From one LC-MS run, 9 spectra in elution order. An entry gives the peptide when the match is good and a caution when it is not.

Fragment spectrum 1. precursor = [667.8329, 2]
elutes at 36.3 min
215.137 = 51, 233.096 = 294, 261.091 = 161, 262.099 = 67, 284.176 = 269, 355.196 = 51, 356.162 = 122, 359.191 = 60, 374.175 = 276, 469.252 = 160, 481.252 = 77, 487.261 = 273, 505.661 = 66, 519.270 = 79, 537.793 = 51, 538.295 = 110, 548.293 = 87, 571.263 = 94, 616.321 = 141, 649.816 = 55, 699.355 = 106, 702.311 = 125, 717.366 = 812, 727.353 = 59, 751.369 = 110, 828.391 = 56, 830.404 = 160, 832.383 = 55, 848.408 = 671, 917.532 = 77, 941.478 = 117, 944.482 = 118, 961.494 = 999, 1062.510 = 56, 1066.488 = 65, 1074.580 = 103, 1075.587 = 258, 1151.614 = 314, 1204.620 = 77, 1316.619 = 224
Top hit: EMILMTNFAHK
Probability: 99%
Calculated mass: 1333.6523 Da
Precursor error: -0.8 ppm
Backbone bonds with an ion: 6 of 10
Protein match: TonB-dependent siderophore receptor (Fjoh_3331, A5FEM7)
Residues: 298-308
Order not fixed by the main ion series: E1-M2, N7-A9, H10-K11
Ions assigned:
a2: 233.10
b2: 261.09
y2: 284.18
b3-H2O: 356.16
y6^2: 359.19
b3: 374.18
b4-H2O: 469.25
y8^2: 481.25
b4: 487.26
y9^2: 537.79
y5: 616.32
y6-H2O: 699.36
y6: 717.37
y7-H2O: 830.40
y7: 848.41
y8: 961.49
y9: 1074.58

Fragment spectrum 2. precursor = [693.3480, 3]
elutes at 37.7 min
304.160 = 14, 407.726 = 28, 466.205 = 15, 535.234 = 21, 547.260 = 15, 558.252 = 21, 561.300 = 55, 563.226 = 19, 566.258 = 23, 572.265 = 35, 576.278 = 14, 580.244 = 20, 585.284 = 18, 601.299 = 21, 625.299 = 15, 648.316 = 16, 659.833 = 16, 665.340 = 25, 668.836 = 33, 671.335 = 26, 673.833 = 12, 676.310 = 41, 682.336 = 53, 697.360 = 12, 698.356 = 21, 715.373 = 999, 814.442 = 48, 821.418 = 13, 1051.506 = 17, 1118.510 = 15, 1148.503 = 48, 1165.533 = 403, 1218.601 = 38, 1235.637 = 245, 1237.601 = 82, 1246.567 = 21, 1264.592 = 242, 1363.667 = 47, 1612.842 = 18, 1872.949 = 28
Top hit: FGFNNLKNDDVVPGSGLER
Probability: 90%
Calculated mass: 2077.0229 Da
Precursor error: -0.3 ppm
Backbone bonds with an ion: 8 of 18
Protein match: TonB-linked outer membrane protein, SusC/RagA family (SAMN05444388_10231, A0A1M5IDF3)
Residues: 356-374
Order not fixed by the main ion series: F1-N4, L6-K7, N8-D10, P13-G14, S15-L17, E18-R19
Ions assigned:
y2: 304.16
y8^2: 407.73
b4: 466.21
y5: 561.30
b5-NH3: 563.23
b5: 580.24
y6-NH3: 601.30
b12-NH3^2: 673.83
b6-NH3: 676.31
b12^2: 682.34
y7-H2O: 697.36
y7-NH3: 698.36
y7: 715.37
y8: 814.44
b7: 821.42
b10-NH3: 1148.50
b10: 1165.53
b11-H2O: 1246.57
b11: 1264.59
b12: 1363.67
y15: 1612.84

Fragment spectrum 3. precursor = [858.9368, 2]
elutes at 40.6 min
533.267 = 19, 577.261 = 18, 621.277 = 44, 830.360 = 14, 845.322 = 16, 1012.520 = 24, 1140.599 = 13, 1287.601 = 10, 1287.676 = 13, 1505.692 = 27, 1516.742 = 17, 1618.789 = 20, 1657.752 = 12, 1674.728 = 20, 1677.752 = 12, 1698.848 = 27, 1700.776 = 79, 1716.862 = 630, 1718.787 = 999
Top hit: VTNDFKGYEFDLIR
Probability: 90%
Calculated mass: 1715.8519 Da
Precursor error: +4.2 ppm
Backbone bonds with an ion: 4 of 13
Protein match: Protein translocase subunit SecA (secA, A0A1M5JL05)
Residues: 844-857
Order not fixed by the main ion series: V1-T2, N3-D4, G7-R14
Ions assigned:
b5: 577.26
y8: 1012.52
y9: 1140.60
y10: 1287.68
y12: 1516.74
precursor: 1716.86

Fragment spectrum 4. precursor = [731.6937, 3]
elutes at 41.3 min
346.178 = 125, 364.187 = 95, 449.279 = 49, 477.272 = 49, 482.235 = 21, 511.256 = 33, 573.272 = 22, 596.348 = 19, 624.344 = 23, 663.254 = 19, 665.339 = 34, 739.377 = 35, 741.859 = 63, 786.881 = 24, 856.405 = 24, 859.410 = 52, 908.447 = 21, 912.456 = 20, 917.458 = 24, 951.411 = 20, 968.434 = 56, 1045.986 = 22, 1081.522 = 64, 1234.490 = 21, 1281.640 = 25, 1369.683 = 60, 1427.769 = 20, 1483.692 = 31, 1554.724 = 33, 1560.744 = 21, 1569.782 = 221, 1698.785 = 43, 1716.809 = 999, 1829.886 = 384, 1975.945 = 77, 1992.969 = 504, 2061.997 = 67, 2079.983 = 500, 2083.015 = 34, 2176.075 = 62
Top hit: LSYLFSNSSILDDGENKYK
Probability: 99%
Calculated mass: 2192.0637 Da
Precursor error: -2.0 ppm
Backbone bonds with an ion: 9 of 18
Protein match: Outer membrane protein beta-barrel domain-containing protein (SAMN05444388_101630, A0A1M6QHY4)
Residues: 156-174
Order not fixed by the main ion series: N7-S8, S9-I10, D12-K19
Ions assigned:
b3-H2O: 346.18
b3: 364.19
a4: 449.28
b4: 477.27
int SYLF: 511.26
a5: 596.35
b5: 624.34
y13^2: 741.86
b8: 912.46
y8-NH3: 951.41
y8: 968.43
y9: 1081.52
y11: 1281.64
y15-H2O: 1698.79
y15: 1716.81
y16: 1829.89
y17-NH3: 1975.95
y17: 1992.97
y18-H2O: 2062.00
y18: 2079.98

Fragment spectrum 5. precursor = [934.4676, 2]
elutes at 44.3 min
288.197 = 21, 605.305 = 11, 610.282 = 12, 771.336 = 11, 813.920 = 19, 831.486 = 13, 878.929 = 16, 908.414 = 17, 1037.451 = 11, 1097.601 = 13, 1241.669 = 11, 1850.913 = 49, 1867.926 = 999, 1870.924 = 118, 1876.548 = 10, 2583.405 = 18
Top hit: IEADDNLHEIIAMDLR
Probability: 60%
Ions assigned:
y5: 605.31
y7: 831.49
b8: 908.41
b9: 1037.45
precursor: 1867.93

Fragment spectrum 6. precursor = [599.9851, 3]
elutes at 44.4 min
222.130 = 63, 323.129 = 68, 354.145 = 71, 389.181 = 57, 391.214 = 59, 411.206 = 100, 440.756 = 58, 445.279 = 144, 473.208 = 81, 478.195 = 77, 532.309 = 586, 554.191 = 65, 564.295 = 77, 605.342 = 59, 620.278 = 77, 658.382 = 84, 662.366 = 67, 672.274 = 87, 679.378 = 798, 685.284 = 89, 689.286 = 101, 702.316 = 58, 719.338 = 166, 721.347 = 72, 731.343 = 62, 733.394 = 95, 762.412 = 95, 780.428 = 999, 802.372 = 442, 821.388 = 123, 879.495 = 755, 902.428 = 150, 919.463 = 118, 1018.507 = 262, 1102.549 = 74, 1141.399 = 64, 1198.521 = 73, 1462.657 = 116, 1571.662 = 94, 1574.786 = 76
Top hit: ISFNEQTVVTFSGLQK
Probability: 90%
Calculated mass: 1796.9309 Da
Precursor error: +1.4 ppm
Backbone bonds with an ion: 6 of 15
Order not fixed by the main ion series: I1-Q6, T7-V8, G13-K16
Ions assigned:
y4: 445.28
int SFNE: 478.20
y5: 532.31
y6: 679.38
b6-NH3: 702.32
b6: 719.34
y7-H2O: 762.41
y7: 780.43
b7-H2O: 802.37
y8: 879.50
b8-NH3: 902.43
b8: 919.46
b10-NH3: 1102.55

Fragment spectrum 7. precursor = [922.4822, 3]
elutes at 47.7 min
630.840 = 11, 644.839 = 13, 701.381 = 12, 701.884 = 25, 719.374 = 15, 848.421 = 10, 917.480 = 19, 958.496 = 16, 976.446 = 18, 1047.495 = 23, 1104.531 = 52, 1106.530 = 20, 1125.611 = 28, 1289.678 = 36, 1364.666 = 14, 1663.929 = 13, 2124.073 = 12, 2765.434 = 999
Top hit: DVAISRPFAPAYIFLGAGAENSNKEK
Probability: 90%
Calculated mass: 2764.4184 Da
Precursor error: +2.3 ppm
Backbone bonds with an ion: 8 of 25
Protein match: DUF3078 domain-containing protein (SAMN05444388_101411, A0A1M5GH43)
Residues: 148-173
Order not fixed by the main ion series: D1-R6, P7-A11, F14-L15, A17-A19, N21-K26
Ions assigned:
b12^2: 644.84
b13^2: 701.38
y6: 719.37
y7: 848.42
y10: 1047.50
y11: 1104.53
b11: 1125.61
y13: 1364.67
y20: 2124.07
precursor: 2765.43

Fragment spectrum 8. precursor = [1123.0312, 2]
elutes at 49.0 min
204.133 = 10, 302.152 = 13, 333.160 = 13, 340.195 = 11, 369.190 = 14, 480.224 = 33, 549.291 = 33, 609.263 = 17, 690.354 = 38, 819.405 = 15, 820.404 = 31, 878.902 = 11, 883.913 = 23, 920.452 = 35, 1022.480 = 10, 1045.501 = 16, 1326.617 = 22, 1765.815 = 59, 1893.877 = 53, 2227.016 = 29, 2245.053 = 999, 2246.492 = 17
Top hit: FGFQPIETPSFENSDTLMGK
Probability: 90%
Calculated mass: 2244.0409 Da
Precursor error: +3.1 ppm
Backbone bonds with an ion: 6 of 19
Protein match: Histidine--tRNA ligase (hisS, A5F9R5)
Residues: 36-55
Order not fixed by the main ion series: F1-F3, P5-I6, P9-M18, G19-K20
Ions assigned:
y2: 204.13
b4: 480.22
b6: 690.35
b7: 819.41
b8: 920.45
y16: 1765.82
y17: 1893.88

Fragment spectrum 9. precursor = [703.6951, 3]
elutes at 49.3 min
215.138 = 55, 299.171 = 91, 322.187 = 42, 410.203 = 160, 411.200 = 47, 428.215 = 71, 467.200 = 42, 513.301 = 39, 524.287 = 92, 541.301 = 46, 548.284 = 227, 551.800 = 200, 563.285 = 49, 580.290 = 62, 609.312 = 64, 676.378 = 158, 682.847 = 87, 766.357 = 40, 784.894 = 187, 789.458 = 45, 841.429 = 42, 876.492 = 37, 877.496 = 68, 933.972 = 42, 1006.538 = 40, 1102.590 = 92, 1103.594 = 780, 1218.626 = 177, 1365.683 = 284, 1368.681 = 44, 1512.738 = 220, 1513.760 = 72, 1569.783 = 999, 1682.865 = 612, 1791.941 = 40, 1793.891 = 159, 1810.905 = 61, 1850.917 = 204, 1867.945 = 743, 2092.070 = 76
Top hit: EIGQLGFFDPESIKPEFR
Probability: 99%
Calculated mass: 2108.0579 Da
Precursor error: +2.7 ppm
Backbone bonds with an ion: 11 of 17
Protein match: Beta-barrel assembly machine subunit BamA (SAMN05444388_101222, A0A1M5G2H4)
Residues: 425-442
Order not fixed by the main ion series: E1-I2, G3-Q4, G6-F7, P10-E11, P15-E16, F17-R18
Ions assigned:
a2: 215.14
int IGQ: 299.17
y2: 322.19
b4-H2O: 410.20
b4: 428.22
a5: 513.30
b5: 541.30
y4: 548.28
y9^2: 551.80
y10^2: 609.31
y5: 676.38
y11^2: 682.85
y13^2: 784.89
y6: 789.46
y14^2: 841.43
y7: 876.49
y16^2: 933.97
y9: 1102.59

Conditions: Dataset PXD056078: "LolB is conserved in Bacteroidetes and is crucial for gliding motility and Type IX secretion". Organism(s): Flavobacterium johnsoniae. Cleavage enzyme: trypsin. Spectra were acquired on timsTOF Pro.